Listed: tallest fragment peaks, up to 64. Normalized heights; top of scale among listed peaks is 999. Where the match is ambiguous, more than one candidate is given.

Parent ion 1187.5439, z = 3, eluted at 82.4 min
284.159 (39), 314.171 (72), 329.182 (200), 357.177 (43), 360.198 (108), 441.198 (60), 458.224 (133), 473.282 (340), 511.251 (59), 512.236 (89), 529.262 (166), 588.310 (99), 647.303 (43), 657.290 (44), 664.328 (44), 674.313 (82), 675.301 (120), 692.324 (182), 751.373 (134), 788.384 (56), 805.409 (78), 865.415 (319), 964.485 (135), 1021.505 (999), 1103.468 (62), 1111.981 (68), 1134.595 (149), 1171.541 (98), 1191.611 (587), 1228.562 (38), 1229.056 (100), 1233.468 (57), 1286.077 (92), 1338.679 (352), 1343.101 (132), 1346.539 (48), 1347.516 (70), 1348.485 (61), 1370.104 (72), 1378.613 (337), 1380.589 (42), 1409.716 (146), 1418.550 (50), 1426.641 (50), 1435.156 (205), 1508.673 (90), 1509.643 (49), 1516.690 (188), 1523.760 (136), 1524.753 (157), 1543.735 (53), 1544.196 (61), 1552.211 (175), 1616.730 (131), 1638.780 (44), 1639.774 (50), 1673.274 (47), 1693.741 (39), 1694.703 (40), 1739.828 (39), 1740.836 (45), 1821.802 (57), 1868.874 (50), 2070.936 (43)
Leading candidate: TNLEAYIANNDRDSN[Deamidated]ETDNAFGIGVNYDLGGAR
Estimated confidence: 0.85
Alternatives: TNLEAYIANN[Deamidated]DRDSNETDNAFGIGVNYDLGGAR, probability 0.05
PTMs: deamidation on N15
Calculated mass: 3559.6088 Da
Precursor mass error: +0.3 ppm
Explained intensity: 90%
Source protein: Outer membrane porin (Pden_2763, A1B5Q3)
Protein positions: 318-350
Taxon: Paracoccus denitrificans
Observed mass: 3559.610 Da
Stretches of unproven order: T1-N2, R12-D13, S14-N15, G30-A32
Explained peaks, assuming the first:
| m/z | ion |
|---|---|
| 314.17 | internal-LEA |
| 329.18 | b3 |
| 357.18 | internal-NLE |
| 360.20 | y4 |
| 441.20 | b4-NH3 |
| 458.22 | b4 |
| 473.28 | y5 |
| 511.25 | y10++ |
| 512.24 | b5-NH3 |
| 529.26 | b5 |
| 588.31 | y6 |
| 664.33 | a6 |
| 674.31 | b6-H2O |
| 675.30 | b6-NH3 |
| 692.32 | b6 |
| 751.37 | y7 |
| 788.38 | b7-NH3 |
| 805.41 | b7 |
| 865.42 | y8 |
| 964.49 | y9 |
| 1021.51 | y10 |
| 1103.47 | b20-NH3++ |
| 1111.98 | b20++ |
| 1134.60 | y11 |
| 1171.54 | y22++ |
| 1191.61 | y12 |
| 1229.06 | y23++ |
| 1286.08 | y24++ |
| 1338.68 | y13 |
| 1343.10 | y25++ |
| 1370.10 | y26-NH3++ |
| 1378.61 | y26++ |
| 1409.72 | y14 |
| 1426.64 | y27-NH3++ |
| 1435.16 | y27++ |
| 1516.69 | y28++ |
| 1523.76 | y15 |
| 1524.75 | y15 isotope |
| 1552.21 | y29++ |
| 1616.73 | y30++ |
| 1638.78 | y16 |
| 1639.77 | y16 isotope |
| 1673.27 | y31++ |
| 1693.74 | b32++ |
| 1739.83 | y17 |
| 1740.84 | y17 isotope |
| 1821.80 | b16 |
| 1868.87 | y18 |
| 2070.94 | y20 |

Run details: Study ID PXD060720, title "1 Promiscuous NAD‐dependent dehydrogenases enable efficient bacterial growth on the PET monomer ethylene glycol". Origin (species): Paracoccus denitrificans SD1. The proteins were cleaved with trypsin. Fragmentation by HCD; spectra measured on Orbitrap Exploris 480.